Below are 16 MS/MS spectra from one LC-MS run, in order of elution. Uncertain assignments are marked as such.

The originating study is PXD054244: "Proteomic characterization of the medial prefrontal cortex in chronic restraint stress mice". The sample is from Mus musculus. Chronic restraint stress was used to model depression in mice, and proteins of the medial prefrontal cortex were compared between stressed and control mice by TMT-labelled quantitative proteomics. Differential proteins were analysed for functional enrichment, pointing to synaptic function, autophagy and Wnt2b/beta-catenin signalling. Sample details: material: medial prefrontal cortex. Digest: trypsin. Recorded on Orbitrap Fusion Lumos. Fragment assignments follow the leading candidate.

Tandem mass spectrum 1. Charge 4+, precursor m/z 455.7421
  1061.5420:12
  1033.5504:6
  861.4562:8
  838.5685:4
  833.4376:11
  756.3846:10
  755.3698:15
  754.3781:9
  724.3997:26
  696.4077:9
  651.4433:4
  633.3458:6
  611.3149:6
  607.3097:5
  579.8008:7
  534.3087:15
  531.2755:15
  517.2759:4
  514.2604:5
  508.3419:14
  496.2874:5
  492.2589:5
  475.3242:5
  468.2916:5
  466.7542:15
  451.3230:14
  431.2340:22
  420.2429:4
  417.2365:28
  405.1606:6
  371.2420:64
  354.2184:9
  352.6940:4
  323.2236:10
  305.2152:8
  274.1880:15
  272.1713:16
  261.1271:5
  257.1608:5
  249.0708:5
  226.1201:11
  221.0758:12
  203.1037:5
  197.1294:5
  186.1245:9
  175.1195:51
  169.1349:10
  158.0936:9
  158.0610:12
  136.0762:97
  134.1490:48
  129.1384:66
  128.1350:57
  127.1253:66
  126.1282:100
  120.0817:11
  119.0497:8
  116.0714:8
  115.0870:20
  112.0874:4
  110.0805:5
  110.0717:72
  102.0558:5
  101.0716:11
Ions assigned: 175.1195 [y1 +R] | 274.1880 [y2 +V] | 371.2420 [y3 +P] | 186.1245 [y3^2] | 534.3087 [y4 +Y] | 514.2604 [b4] | 611.3149 [b5 +P] | 724.3997 [b6 +I] | 861.4562 [b7 +H] | 431.2340 [b7^2] | 466.7542 [b8^2 +A] | 1061.5420 [b9 +E] | 531.2755 [b9^2] | 579.8008 [b10^2 +P] | 158.0936 [y1-17] | 257.1608 [y2-17] | 354.2184 [y3-17] | 517.2759 [y4-17] | 696.4077 [a6] | 1033.5504 [a9] | 169.1349 [int. PV-28] | 197.1294 [int. PV] | 226.1201 [int. PQ] | 496.2874 [int. ERPI] | 101.0716 [Q immonium] | 102.0558 [E immonium] | 110.0717 [H immonium] | 112.0874 [R-17 immonium] | 136.0762 [Y immonium]
Proposed peptide: LDERPIHAEPQYPVR - 0.99
Mass error: +0.9 ppm
Backbone bonds with an ion: 11 of 14

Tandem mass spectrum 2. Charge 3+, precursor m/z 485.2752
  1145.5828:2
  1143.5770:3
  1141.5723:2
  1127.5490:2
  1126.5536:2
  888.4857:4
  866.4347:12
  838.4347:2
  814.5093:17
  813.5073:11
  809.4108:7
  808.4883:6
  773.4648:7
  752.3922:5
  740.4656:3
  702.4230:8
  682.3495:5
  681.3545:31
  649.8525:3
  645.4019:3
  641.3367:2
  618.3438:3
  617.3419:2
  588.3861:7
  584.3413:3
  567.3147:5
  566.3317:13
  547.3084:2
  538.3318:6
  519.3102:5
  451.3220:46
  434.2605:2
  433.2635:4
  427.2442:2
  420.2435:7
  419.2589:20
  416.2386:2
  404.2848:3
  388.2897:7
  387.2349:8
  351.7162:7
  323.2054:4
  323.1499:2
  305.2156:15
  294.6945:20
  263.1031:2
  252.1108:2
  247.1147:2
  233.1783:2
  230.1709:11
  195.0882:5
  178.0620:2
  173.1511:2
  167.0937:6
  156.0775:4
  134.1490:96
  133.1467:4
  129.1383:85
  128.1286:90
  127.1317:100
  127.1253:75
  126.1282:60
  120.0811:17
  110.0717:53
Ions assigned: none
Proposed peptide: unassigned

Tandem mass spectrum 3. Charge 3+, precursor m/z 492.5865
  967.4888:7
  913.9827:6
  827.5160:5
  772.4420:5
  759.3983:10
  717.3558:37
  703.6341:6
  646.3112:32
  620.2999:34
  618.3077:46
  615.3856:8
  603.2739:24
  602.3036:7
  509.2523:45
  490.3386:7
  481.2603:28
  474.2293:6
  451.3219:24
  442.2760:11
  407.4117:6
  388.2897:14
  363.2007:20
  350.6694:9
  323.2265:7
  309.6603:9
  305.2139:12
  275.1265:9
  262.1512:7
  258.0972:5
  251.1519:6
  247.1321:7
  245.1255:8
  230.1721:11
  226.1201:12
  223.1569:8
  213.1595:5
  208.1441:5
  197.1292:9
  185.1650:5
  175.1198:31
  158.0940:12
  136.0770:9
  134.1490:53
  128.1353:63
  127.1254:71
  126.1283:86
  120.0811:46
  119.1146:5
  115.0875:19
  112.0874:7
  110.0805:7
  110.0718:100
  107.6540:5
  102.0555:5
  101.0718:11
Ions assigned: 175.1198 [y1 +R] | 262.1512 [y2 +S] | 363.2007 [y3 +T] | 620.2999 [y5 +QE] | 717.3558 [y6 +P] | 967.4888 [y8 +HL] | 509.2523 [b4] | 646.3112 [b5 +H] | 759.3983 [b6 +L] | 158.0940 [y1-17] | 245.1255 [y2-17] | 474.2293 [y4-18] | 603.2739 [y5-17] | 350.6694 [y6-17^2] | 197.1292 [a2] | 481.2603 [a4] | 223.1569 [int. HL-28] | 226.1201 [int. PQ] | 247.1321 [int. HH-28] | 251.1519 [int. HL] | 275.1265 [int. HH] | 101.0718 [Q immonium] | 102.0555 [E immonium] | 110.0718 [H immonium] | 112.0874 [R-17 immonium] | 120.0811 [F immonium]
Proposed peptide: Q(-nh3)LFHHLPQETSR - 0.70

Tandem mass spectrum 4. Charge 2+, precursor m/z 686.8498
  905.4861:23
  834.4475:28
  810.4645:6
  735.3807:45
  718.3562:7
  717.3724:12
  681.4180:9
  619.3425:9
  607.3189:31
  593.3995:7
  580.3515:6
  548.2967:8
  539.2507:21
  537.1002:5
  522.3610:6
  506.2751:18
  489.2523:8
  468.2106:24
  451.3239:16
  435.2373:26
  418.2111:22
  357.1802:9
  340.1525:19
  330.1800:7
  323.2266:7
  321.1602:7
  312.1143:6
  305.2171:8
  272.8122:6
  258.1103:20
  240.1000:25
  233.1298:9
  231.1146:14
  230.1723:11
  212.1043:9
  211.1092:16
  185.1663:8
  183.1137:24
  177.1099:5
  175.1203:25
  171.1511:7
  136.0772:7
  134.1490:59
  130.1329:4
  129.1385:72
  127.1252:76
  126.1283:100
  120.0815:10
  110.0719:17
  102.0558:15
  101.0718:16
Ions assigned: 175.1203 [y1 +R] | 435.2373 [y3 +PY] | 506.2751 [y4 +A] | 607.3189 [y5 +T] | 735.3807 [y6 +Q] | 834.4475 [y7 +V] | 905.4861 [y8 +A] | 357.1802 [b3 +QVE] | 468.2106 [b4 +Q(-nh3)] | 539.2507 [b5 +A] | 321.1602 [y2-17] | 418.2111 [y3-17] | 489.2523 [y4-17] | 717.3724 [y6-18] | 718.3562 [y6-17] | 211.1092 [b2-17] | 340.1525 [b3-17] | 101.0718 [a1] | 102.0558 [E immonium] | 136.0772 [Y immonium]
Proposed peptide: QVEQ(-nh3)AVQTAPYR - 0.60; alternatively Q(-nh3)VEQAVQTAPYR - 0.15
These differ only in where the modification sits.

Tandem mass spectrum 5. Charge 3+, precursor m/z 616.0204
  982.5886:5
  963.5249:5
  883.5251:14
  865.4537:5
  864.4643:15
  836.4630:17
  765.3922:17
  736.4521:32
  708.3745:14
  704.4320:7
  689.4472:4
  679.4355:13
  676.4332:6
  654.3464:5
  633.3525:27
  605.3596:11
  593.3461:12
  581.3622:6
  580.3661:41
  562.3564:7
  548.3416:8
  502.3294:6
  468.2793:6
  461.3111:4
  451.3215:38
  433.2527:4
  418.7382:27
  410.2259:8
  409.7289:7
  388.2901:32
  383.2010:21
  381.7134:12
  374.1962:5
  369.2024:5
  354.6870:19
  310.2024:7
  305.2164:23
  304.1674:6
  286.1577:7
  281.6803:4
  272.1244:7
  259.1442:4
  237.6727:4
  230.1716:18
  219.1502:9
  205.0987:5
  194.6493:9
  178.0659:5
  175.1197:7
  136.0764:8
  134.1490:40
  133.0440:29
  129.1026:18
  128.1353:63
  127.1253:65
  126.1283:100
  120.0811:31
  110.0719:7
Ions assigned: 175.1197 [y1 +R] | 593.3461 [y4 +YRV] | 369.2024 [y6^2 +SG] | 836.4630 [y7 +V] | 418.7382 [y7^2] | 468.2793 [y8^2 +V] | 708.3745 [b13^2] | 633.3525 [y5-17] | 409.7289 [y7-18^2] | 410.2259 [y7-17^2] | 864.4643 [y15-18^2] | 110.0719 [H immonium] | 136.0764 [Y immonium]
Proposed peptide: VHTHHLGKVVSGYRVR at M+1 - 0.75

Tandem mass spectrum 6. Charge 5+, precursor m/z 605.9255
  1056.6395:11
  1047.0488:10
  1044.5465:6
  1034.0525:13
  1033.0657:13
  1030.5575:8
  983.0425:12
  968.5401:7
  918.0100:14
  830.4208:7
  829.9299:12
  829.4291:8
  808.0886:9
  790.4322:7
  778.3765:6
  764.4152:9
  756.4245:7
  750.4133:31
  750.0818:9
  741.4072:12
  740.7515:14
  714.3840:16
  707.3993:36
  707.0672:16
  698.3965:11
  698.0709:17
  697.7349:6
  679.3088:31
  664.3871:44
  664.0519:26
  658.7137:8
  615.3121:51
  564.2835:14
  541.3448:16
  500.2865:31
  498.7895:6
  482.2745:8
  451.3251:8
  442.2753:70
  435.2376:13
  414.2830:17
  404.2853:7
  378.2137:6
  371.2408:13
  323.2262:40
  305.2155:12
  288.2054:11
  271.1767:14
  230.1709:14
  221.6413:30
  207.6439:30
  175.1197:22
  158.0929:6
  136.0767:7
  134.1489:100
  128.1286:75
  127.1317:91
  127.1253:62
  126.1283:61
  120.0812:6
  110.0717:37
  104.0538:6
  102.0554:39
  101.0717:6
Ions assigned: 175.1197 [y1 +R] | 371.2408 [y3 +VP] | 442.2753 [y4 +A] | 221.6413 [y4^2] | 541.3448 [y5 +V] | 271.1767 [y5^2] | 698.3965 [y14^2] | 790.4322 [y16^2 +SP] | 750.0818 [y23^3] | 158.0929 [y1-17] | 102.0554 [E immonium] | 136.0767 [Y immonium] | 750.4133 [y23^3 iso1]
Proposed peptide: GIYASERPKSLGDASPSAPESVGARVAVPR at M+1 - 0.60

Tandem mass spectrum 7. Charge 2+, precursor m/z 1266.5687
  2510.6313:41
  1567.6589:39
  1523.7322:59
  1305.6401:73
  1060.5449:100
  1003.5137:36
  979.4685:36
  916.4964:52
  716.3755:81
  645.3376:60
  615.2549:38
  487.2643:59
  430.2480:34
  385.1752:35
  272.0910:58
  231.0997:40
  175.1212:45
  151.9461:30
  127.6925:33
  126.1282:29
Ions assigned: 175.1212 [y1 +R] | 430.2480 [y4 +PSA] | 487.2643 [y5 +G] | 645.3376 [y7 +SA] | 716.3755 [y8 +A] | 916.4964 [y10 +TV] | 1003.5137 [y11 +S] | 1060.5449 [y12 +G] | 1305.6401 [y15 +SSA] | 1523.7322 [y17 +SM] | 272.0910 [b3-18] | 385.1752 [b4-18] | 615.2549 [b6-18] | 231.0997 [int. TE]
Proposed peptide: DSSLTEMSASSMSSAGSTVASAGPSAR - 0.90
Mass error: +4.5 ppm
Backbone bonds with an ion: 10 of 26

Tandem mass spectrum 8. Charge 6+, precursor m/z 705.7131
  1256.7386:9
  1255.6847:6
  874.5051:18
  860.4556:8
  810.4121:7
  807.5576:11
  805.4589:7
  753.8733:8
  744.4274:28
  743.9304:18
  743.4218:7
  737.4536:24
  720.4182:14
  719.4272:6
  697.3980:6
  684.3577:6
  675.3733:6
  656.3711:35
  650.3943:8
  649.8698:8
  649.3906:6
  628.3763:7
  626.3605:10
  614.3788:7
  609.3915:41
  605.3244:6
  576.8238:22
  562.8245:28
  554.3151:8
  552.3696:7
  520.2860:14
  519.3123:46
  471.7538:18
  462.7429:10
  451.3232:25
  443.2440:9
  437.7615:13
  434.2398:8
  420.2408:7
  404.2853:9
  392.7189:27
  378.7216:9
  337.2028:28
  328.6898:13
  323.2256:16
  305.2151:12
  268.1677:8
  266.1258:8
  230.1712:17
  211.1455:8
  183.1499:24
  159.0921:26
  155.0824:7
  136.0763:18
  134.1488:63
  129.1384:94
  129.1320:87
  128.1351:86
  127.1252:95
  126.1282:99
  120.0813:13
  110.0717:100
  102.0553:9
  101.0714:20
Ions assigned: none
Proposed peptide: unknown

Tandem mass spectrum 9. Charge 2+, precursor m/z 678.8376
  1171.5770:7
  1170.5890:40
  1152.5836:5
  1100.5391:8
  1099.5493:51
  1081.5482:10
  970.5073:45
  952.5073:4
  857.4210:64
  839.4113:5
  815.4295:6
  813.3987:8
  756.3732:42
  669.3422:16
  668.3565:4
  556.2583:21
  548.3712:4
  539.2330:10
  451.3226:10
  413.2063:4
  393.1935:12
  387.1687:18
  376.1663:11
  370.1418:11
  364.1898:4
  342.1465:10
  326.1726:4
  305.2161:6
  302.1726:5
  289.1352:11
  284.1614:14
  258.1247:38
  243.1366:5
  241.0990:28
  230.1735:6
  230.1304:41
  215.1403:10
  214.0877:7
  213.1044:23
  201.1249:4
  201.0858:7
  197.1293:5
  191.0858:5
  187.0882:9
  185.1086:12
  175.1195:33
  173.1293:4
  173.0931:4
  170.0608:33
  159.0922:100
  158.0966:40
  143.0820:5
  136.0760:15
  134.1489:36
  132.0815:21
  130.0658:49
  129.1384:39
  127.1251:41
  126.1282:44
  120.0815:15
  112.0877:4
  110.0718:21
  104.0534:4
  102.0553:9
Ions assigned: 175.1195 [y1 +R] | 393.1935 [y3 +SM] | 556.2583 [y4 +Y] | 669.3422 [y5 +L] | 756.3732 [y6 +S] | 857.4210 [y7 +T] | 970.5073 [y8 +L] | 1099.5493 [y9 +E] | 1170.5890 [y10 +A] | 258.1247 [b2 +WA] | 387.1687 [b3 +E] | 289.1352 [y2-17] | 376.1663 [y3-17] | 539.2330 [y4-17] | 326.1726 [y5-18^2] | 839.4113 [y7-18] | 1081.5482 [y9-18] | 1152.5836 [y10-18] | 230.1304 [a2] | 173.0931 [int. AE-28] | 173.1293 [int. SL-28] | 197.1293 [int. LT-18] | 201.0858 [int. AE] | 201.1249 [int. SL] | 215.1403 [int. LT] | 243.1366 [int. EL] | 284.1614 [int. LTS-18] | 302.1726 [int. LTS] | 364.1898 [int. SLY] | 102.0553 [E immonium] | 104.0534 [M immonium] | 112.0877 [R-17 immonium] | 136.0760 [Y immonium] | 159.0922 [W immonium]
Proposed peptide: WAELTSLYSMR - 0.99
Mass error: +4.6 ppm
Backbone bonds with an ion: 9 of 10

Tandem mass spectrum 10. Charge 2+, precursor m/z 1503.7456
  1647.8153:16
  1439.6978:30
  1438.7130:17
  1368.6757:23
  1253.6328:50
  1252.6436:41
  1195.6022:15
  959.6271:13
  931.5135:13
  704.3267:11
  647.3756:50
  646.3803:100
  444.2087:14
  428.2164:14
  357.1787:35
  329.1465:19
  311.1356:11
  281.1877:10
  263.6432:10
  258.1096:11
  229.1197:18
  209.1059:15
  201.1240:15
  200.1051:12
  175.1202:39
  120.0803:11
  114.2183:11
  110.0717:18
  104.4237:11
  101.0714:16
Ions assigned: 175.1202 [y1 +R] | 646.3803 [y5] | 931.5135 [y8 +AVD] | 1252.6436 [y11 +GTY] | 1438.7130 [y13 +AD] | 229.1197 [b2 +VE] | 357.1787 [b3 +Q] | 428.2164 [b4 +A] | 704.3267 [b6 +EF] | 201.1240 [a2] | 200.1051 [int. QA] | 209.1059 [int. AH] | 258.1096 [int. EQ] | 311.1356 [int. EQA-18] | 329.1465 [int. EQA] | 444.2087 [int. SELN] | 101.0714 [Q immonium] | 110.0717 [H immonium] | 120.0803 [F immonium]
Proposed peptide: VEQAEFSELNLVAHADGTYAVDMQVLR at M+1 - 0.90
Backbone bonds with an ion: 9 of 26

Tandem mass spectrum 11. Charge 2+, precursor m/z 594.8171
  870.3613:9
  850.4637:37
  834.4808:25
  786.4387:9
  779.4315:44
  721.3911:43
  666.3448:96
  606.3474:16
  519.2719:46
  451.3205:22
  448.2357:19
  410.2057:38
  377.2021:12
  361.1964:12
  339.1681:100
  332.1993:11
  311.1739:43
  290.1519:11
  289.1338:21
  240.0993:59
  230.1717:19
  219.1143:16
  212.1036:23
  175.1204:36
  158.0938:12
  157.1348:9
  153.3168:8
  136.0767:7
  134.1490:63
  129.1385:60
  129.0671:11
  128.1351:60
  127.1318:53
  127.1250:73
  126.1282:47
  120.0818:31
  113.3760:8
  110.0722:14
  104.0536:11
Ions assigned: 175.1204 [y1 +R] | 377.2021 [y3 +AM] | 448.2357 [y4 +A] | 519.2719 [y5 +A] | 666.3448 [y6 +F] | 779.4315 [y7 +L] | 850.4637 [y8 +A] | 240.0993 [b2 +QQ(-nh3)] | 339.1681 [b3 +V] | 410.2057 [b4 +A] | 158.0938 [y1-17] | 289.1338 [y2-17] | 212.1036 [a2] | 311.1739 [a3] | 219.1143 [int. FA] | 290.1519 [int. FAA] | 332.1993 [int. ALF] | 104.0536 [M immonium] | 120.0818 [F immonium]
Proposed peptide: QQ(-nh3)VALFAAAMR - 0.40; alternatively Q(-nh3)QVALFAAAMR - 0.35
These differ only in where the modification sits.

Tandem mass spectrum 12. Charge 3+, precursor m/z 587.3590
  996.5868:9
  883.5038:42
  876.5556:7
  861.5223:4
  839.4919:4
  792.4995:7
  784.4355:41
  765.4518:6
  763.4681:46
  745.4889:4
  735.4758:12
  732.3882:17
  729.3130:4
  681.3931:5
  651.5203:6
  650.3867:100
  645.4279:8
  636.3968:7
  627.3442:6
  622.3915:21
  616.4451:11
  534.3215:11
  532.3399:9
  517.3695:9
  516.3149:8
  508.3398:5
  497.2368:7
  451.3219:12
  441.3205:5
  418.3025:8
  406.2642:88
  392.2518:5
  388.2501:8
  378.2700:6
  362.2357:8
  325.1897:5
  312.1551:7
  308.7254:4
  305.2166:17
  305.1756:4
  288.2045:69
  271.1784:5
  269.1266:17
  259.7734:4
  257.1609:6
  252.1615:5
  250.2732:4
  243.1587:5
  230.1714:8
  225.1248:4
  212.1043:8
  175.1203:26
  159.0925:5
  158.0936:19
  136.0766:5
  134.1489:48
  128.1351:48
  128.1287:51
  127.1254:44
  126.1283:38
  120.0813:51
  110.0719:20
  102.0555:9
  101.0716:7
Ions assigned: none
Proposed peptide: unidentified

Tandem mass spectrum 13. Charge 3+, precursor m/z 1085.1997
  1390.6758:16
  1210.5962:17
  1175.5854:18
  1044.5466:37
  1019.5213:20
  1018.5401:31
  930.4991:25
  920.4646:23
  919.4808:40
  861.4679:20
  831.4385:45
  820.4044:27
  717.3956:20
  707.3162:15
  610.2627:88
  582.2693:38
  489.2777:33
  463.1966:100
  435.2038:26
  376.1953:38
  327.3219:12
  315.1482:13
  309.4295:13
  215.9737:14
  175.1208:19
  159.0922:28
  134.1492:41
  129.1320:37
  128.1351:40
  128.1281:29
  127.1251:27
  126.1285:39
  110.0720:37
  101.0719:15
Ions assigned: 175.1208 [y1 +R] | 376.1953 [y3 +SN] | 489.2777 [y4 +I] | 717.3956 [y6 +EV] | 831.4385 [y7 +N] | 930.4991 [y8 +V] | 1044.5466 [y9 +N] | 1175.5854 [y10 +M] | 1390.6758 [y12 +TN] | 463.1966 [b4] | 610.2627 [b5 +F] | 707.3162 [b6 +P] | 820.4044 [b7 +L] | 919.4808 [b8 +V] | 1018.5401 [b9 +V] | 435.2038 [a4] | 582.2693 [a5] | 315.1482 [int. WQ] | 101.0719 [Q immonium] | 110.0720 [H immonium] | 159.0922 [W immonium]
Proposed peptide: LN(-nh3)DHFPLVVWQTGSGTQTNMNVNEVISNR - 0.70

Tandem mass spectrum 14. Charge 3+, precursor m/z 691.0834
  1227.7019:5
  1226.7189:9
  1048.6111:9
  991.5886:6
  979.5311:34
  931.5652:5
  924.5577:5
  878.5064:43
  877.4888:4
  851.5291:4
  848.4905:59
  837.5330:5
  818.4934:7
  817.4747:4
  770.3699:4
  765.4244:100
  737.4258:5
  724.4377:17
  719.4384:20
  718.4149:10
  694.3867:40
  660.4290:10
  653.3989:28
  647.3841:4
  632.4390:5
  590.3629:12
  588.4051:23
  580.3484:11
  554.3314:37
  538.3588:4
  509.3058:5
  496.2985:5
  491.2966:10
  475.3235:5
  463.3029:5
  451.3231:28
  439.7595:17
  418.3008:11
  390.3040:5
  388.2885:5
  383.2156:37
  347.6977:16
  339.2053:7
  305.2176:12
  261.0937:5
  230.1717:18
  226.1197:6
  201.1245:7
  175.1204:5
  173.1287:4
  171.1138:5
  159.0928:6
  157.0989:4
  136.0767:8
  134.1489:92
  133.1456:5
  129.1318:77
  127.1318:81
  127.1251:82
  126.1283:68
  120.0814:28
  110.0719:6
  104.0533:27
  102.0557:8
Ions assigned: none
Proposed peptide: not identified

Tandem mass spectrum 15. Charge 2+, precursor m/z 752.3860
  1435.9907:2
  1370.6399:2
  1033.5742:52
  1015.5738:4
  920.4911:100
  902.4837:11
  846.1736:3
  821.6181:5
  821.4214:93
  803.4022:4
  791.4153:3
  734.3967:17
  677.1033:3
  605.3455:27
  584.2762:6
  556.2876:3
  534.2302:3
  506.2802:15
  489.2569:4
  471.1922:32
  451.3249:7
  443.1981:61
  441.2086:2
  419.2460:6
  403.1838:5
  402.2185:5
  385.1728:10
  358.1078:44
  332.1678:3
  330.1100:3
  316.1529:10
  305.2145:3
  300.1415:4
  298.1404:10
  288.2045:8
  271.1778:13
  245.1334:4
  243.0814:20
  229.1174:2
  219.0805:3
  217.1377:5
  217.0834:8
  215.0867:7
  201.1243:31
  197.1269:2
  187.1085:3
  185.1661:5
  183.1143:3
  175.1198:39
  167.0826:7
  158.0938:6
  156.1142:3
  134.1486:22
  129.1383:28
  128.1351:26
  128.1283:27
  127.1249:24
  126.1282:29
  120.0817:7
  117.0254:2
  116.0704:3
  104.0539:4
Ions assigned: 175.1198 [y1 +R] | 288.2045 [y2 +I] | 419.2460 [y3 +M] | 506.2802 [y4 +S] | 605.3455 [y5 +V] | 734.3967 [y6 +E] | 821.4214 [y7 +S] | 920.4911 [y8 +V] | 1033.5742 [y9 +I] | 243.0814 [b2 +Q(-nh3)M] | 358.1078 [b3 +D] | 471.1922 [b4 +I] | 584.2762 [b5 +I] | 158.0938 [y1-17] | 271.1778 [y2-17] | 402.2185 [y3-17] | 489.2569 [y4-17] | 902.4837 [y8-18] | 1015.5738 [y9-18] | 215.0867 [a2] | 330.1100 [a3] | 443.1981 [a4] | 187.1085 [int. VS] | 201.1243 [int. DI-28] | 217.0834 [int. SE] | 217.1377 [int. MI-28] | 219.0805 [int. SM] | 229.1174 [int. DI] | 245.1334 [int. MI] | 298.1404 [int. VSE-18] | 316.1529 [int. VSE] | 332.1678 [int. SMI] | 403.1838 [int. SEVS] | 104.0539 [M immonium]
Proposed peptide: Q(-nh3)MDIIVSEVSMIR - 0.75

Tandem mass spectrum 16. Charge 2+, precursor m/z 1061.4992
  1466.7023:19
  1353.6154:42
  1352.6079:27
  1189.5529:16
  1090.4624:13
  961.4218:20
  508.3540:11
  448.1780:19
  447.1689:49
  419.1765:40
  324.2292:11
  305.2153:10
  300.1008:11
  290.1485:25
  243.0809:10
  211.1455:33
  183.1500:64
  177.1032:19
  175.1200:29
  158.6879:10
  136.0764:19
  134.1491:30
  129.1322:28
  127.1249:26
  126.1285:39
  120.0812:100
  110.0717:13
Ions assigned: 175.1200 [y1 +R] | 290.1485 [y2 +D] | 961.4218 [y8] | 1090.4624 [y9 +E] | 1189.5529 [y10 +V] | 1352.6079 [y11 +Y] | 243.0809 [b2 +Q(-nh3)M] | 300.1008 [b3 +G] | 447.1689 [b4 +F] | 419.1765 [a4] | 183.1500 [int. PL-28] | 211.1455 [int. PL] | 324.2292 [int. PLI] | 120.0812 [F immonium] | 136.0764 [Y immonium] | 1353.6154 [y11 iso1]
Proposed peptide: Q(-nh3)MGFPLIYVEAEQVEDDR - 0.70